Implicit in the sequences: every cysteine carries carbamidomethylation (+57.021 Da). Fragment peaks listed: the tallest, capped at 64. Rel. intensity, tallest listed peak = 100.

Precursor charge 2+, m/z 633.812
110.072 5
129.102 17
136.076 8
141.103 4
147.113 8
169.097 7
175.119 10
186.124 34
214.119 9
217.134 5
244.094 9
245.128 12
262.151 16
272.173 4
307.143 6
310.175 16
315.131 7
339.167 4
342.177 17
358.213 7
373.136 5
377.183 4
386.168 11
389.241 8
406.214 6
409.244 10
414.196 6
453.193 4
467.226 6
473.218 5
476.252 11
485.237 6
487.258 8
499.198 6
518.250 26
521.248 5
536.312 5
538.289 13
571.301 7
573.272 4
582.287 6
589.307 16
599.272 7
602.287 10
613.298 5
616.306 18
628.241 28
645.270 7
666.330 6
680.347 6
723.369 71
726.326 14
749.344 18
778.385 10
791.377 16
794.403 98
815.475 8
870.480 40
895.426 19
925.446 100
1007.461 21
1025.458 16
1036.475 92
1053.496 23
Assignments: y1 (147.113), y2 (310.175), y3 (409.244), y4 (538.289), y6 (723.369), y7 (794.403), y8 (925.446), y9 (1053.496), b2 (214.119), b3 (342.177), b4 (473.218), y1-H2O (129.102), y9-NH3 (1036.475), y9-H2O^2+ (518.250), a2 (186.124), internal GQE (315.131), internal AGQE (386.168), internal GQEV (414.196), Y immonium (136.076)
Peptide call: NVQMAGQEVYK
How sure: 99%
Next best: none close
Formula: C54H87N15O18S; Theoretical neutral mass: 1265.6074 Da; Bonds covered: 8 of 10; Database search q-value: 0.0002; From protein: beta-ketoacyl-[acyl-carrier-protein] synthase III (PPAR00522_LOCUS7390, A0A7S0USX3); Precursor neutral mass: 1265.609 Da; Residues the ladder does not order: N1-V2, G6-Q7

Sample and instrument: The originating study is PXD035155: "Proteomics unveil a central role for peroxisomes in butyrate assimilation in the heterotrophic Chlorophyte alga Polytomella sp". The specimen is from Polytomella sp. SAG 198.80. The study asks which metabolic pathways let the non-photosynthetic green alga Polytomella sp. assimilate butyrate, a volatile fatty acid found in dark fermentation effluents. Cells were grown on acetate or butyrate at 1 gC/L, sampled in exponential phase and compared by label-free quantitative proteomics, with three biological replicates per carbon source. The sample: strain: SAG 198.80; material: cells; medium: HBP medium with butyrate (1 gC/L); time: exponential growth phase. The proteins underwent trypsin digestion. Spectra from Q Exactive HF.